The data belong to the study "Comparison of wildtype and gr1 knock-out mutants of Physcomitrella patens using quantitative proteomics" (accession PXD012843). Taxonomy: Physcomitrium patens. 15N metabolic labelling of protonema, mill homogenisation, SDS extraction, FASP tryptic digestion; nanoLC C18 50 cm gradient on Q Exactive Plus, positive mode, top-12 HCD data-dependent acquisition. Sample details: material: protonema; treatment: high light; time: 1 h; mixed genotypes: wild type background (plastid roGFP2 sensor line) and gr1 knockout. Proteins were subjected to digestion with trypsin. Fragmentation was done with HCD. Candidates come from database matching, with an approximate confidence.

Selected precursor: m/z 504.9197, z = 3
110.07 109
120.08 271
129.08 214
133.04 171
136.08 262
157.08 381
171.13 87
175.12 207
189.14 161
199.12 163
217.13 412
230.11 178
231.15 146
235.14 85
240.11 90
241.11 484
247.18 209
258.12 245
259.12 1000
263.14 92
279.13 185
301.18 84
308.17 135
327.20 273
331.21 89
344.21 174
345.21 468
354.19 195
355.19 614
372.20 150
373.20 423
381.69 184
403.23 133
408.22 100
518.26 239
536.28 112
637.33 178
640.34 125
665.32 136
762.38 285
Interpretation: AVHLDSQPFDVER
Est. probability: 0.99
Modified residues: none
Calculated monoisotopic mass: 1511.7369 Da
Mass error: +0.3 ppm
Share of listed intensity explained: 20%
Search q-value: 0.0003
From protein: Long-chain-fatty-acid--CoA ligase (LOC112280039, A9S4H4)
Residues: 617-629
Species: Physcomitrium patens
Measured neutral mass: 1511.737 Da
Labelled peaks:
110.07	H immonium
120.08	F immonium
175.12	y(1)
308.17	b(3)
381.69	y(6)²⁺
403.23	y(3)
518.26	y(4)
536.28	b(5)
665.32	y(5)
762.38	y(6)